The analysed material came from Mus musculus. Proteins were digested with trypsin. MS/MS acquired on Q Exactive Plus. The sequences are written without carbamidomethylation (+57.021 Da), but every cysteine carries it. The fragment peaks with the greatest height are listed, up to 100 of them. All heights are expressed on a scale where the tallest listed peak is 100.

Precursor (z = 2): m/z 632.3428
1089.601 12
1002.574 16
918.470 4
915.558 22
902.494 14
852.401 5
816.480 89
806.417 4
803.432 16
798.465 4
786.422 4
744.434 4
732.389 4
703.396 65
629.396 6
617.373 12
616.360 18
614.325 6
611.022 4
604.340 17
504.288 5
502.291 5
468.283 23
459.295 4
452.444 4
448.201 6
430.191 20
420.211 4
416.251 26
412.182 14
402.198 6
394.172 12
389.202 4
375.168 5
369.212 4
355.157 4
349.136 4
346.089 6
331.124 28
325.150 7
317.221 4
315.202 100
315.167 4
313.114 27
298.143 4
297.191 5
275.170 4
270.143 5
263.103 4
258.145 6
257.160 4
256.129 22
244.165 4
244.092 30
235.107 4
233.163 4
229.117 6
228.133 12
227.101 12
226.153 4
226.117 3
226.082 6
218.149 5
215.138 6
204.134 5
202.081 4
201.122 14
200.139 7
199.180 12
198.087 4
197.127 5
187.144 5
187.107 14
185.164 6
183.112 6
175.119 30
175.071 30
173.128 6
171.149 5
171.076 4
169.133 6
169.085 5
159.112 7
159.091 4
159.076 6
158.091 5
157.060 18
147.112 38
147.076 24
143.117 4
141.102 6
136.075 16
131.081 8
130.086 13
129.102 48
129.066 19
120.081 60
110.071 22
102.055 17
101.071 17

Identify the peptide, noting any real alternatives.
#1 SSSSVLSSLTPAK	99%

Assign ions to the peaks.
- y1-H2O+, 129.102
- y1-NH3+, 130.086
- a2+, 147.076
- y1+, 147.112
- b2-H2O+, 157.060
- int. SV-CO, 159.112
- b2+, 175.071
- int. SV, 187.107
- int. LT-CO, 187.144
- int. LT-H2O, 197.127
- y2-H2O+, 200.139
- y2-NH3+, 201.122
- int. LT, 215.138
- y2+, 218.149
- b3-H2O+, 244.092
- int. TPA, 270.143
- y3-H2O+, 297.191
- y3+, 315.202
- b4-H2O+, 331.124
- b4+, 349.136
- int. SSLT, 389.202
- y4+, 416.251
- b5-H2O+, 430.191
- b5+, 448.201
- y6+, 616.360
- y7+, 703.396
- y8-H2O+, 798.465
- y8+, 816.480
- y9+, 915.558
- y10+, 1002.574
- y11+, 1089.601